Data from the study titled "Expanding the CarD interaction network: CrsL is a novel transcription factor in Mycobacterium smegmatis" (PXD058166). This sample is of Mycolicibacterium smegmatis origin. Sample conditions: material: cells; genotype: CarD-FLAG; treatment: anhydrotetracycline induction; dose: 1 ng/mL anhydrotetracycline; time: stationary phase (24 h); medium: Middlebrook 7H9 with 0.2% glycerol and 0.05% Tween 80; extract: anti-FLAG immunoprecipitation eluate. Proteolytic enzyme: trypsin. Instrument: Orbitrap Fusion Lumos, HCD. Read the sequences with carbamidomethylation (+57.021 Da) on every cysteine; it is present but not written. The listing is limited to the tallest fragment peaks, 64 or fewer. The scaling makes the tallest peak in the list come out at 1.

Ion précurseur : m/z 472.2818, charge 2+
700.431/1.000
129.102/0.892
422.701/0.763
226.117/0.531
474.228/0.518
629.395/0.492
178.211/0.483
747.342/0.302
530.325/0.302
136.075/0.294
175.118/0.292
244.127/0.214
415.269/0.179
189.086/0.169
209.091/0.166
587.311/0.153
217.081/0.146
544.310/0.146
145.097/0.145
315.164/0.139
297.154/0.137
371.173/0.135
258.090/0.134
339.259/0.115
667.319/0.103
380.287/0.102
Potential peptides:
- DKAVELLR (0.98)
Modified residues: none; Error: -0.8 ppm; Bonds covered: 4 of 7; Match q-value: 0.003; Measured neutral mass: 942.549 Da; Stretches of unproven order: D1-K2, E5-L7
Ions assigned: 175.118: y1, 226.117: b2-H2O, 244.127: b2, 297.154: b3-H2O, 315.164: b3, 530.325: y4, 629.395: y5, 700.431: y6